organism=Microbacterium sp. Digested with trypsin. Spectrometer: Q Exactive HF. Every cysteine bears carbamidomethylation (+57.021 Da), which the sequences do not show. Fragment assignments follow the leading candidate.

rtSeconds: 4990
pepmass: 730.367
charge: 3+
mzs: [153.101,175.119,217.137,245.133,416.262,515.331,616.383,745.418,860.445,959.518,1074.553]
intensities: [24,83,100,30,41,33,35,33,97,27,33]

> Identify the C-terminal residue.
Residue: arginine (R).

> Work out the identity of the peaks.
175.119: y1
416.262: y3
515.331: y4
616.383: y5
745.418: y6
860.445: y7
959.518: y8
1074.553: y9
245.133: b2
217.137: a2

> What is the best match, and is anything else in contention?
MIEINNESAIDVDETVLQR (prob. 0.99)